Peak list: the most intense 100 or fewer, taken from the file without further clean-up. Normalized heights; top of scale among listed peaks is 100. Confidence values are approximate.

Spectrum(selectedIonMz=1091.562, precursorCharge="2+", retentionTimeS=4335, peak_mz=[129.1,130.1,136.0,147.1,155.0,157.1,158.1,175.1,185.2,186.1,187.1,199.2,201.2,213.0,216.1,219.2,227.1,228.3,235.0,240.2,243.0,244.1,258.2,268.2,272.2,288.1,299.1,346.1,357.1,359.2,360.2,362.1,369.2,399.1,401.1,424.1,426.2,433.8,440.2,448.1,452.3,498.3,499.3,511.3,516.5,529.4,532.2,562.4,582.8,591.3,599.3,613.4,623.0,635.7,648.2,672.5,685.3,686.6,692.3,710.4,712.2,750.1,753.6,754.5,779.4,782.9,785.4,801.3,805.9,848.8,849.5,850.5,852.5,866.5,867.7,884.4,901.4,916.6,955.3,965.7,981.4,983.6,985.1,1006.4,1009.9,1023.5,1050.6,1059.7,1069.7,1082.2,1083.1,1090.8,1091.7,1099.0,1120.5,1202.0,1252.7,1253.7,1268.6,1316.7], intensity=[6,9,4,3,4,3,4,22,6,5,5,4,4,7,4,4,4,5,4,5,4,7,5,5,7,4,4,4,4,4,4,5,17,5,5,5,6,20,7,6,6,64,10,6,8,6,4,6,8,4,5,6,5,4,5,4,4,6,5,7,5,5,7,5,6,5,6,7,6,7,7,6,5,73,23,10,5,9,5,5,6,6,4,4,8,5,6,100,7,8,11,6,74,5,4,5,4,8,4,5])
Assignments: 175.1 is y1 +R, 288.1 is y2 +L, 498.3 is y4 +PL, 613.4 is y5 +D, 866.5 is y7 +PR, 362.1 is b3 +TIM(ox), 801.3 is b8, 1316.7 is b13, 157.1 is y1-18, 158.1 is y1-17, 849.5 is y7-17, 499.3 is y4+i, 867.7 is y7+i
Peptide: TIM(ox)APEAAAESLDPRDPLLR
Confidence: confident, 99%
Not ruled out: none close
Theoretical neutral mass: 2181.1100 Da
Intensity explained: 26%
Backbone bonds with an ion: 7 of 19
Source protein: Propionyl-CoA carboxylase beta chain (MSMEG_4329, A0R0B6)
Observed mass: 2181.109 Da
Order not shown by the fragments: T1-M3, A4-A8, A9-D13, P14-R15, P17-L18

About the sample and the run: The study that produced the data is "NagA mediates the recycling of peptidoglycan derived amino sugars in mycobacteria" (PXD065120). The sample derives from Mycolicibacterium smegmatis. Experimental condition: material: whole cells; medium: Middlebrook 7H9; time: mid-exponential phase (OD600 0.8); genotype: nagA deletion mutant. Protease: trypsin. Data were collected on Orbitrap Fusion. Fragment m/z values are accurate only to about 0.5.